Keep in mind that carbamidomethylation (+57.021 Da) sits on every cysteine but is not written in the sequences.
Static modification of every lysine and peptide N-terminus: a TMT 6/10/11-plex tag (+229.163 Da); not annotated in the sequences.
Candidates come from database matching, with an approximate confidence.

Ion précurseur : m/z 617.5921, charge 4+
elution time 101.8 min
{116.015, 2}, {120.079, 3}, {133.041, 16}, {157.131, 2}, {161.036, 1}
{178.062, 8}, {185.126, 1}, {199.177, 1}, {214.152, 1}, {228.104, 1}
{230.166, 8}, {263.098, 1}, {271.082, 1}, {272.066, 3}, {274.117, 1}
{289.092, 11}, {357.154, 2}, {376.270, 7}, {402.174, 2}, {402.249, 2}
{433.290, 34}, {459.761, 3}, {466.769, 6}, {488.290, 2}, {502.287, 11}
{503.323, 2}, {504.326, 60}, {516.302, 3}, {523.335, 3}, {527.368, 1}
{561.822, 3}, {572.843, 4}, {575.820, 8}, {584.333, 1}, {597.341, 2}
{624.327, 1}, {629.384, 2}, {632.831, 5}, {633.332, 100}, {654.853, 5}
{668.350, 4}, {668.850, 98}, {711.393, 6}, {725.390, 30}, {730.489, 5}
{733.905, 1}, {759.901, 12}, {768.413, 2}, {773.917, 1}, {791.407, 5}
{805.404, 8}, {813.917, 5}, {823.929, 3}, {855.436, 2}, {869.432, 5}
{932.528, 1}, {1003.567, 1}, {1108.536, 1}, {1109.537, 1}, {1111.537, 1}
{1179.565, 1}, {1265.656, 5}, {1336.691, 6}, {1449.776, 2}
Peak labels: 120.079 -> imm F; 133.041 -> imm C(cam); 157.131 -> AI-CO internal; 185.126 -> AI internal; 230.166 -> cleaved tag; 263.098 -> FD internal; 274.117 -> IC internal; 289.092 -> CQ internal; 376.270 -> y1; 402.174 -> ICQ internal; 402.249 -> b3^2; 433.290 -> y2; 466.769 -> b4^2; 502.287 -> b5^2; 504.326 -> y3; 575.820 -> b6^2; 624.327 -> b7-H2O^2; 633.332 -> b7^2; 668.850 -> b8^2; 725.390 -> b9^2; 730.489 -> y5; 759.901 -> y12-NH3^2; 768.413 -> y12^2; 805.404 -> b10^2; 823.929 -> y13-H2O^2; 869.432 -> b11^2; 932.528 -> b4; 1003.567 -> b5; 1265.656 -> b7; 1336.691 -> b8; 1449.776 -> b9
Putative peptide: SKEEAFDAICQLIAGK
Assignment confidence: 99%
Formula: C101[13C]12H186N23[15N]3O32S; Error: -14.9 ppm; Cleavages seen: 12 of 15; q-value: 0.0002; Taxon: Mus musculus; Neutral mass: 2466.339 Da; Residues whose order the peaks leave open: S1-E3

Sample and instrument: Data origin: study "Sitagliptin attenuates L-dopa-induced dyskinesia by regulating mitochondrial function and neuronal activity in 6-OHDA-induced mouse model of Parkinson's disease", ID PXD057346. Organism: Mus musculus. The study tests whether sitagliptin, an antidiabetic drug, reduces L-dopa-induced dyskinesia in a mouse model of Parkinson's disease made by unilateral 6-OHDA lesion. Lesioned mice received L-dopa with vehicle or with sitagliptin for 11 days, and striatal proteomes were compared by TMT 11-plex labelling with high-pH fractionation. The sample: run type: fraction series; material: striatum; mixed conditions: vehicle + L-dopa and sitagliptin + L-dopa; fraction: fraction 03. The enzyme used for digestion was trypsin. Setup: Orbitrap Exploris 240, HCD.